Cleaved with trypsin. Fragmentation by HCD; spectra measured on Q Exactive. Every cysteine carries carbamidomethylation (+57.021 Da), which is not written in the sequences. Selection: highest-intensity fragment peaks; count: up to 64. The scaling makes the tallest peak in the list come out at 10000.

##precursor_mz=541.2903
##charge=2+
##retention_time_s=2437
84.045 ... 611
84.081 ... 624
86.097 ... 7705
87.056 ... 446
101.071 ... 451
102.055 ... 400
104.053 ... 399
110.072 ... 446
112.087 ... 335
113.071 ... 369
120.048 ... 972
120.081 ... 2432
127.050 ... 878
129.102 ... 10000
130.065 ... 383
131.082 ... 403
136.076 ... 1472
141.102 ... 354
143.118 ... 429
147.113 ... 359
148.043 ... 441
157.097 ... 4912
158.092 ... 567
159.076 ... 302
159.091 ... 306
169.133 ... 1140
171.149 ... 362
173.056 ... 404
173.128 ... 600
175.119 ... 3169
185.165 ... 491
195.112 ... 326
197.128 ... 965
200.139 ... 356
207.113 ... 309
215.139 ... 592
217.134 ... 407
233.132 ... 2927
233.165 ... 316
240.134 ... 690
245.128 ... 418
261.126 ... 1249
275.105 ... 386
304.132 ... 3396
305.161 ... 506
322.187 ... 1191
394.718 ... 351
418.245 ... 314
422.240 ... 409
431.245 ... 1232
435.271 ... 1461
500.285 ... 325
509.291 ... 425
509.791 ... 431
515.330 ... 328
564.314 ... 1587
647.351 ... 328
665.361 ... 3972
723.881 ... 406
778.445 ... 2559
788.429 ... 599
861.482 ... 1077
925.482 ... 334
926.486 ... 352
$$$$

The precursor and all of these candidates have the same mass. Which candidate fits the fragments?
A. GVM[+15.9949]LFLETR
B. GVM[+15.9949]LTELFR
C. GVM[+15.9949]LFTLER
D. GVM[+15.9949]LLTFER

B
Matched b and y ions by option: 6 for A, 9 for B, 6 for C and 6 for D.

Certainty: almost certain
Ion assignments: imm. E-H2O 84.045, imm. L/I 86.097, imm. E 102.055, imm. M 104.053, imm. R-NH3 112.087, imm. F 120.081, a2 129.102, b2 157.097, y1-NH3 158.092, y1 175.119, int LT-H2O 197.128, int LT 215.139, int M[+15.9949]L-CO 233.132, b3-CH4SO 240.134, int M[+15.9949]L 261.126, b3 304.132, y2-NH3 305.161, y2 322.187, y3-NH3 418.245, y3 435.271, parent-CH4SO 2+ 509.291, parent-CH4SO 2+ isotope 509.791, y4 564.314, y5-H2O 647.351, y5 665.361, y6 778.445, y7-CH4SO 861.482, y7 925.482, y7 isotope 926.486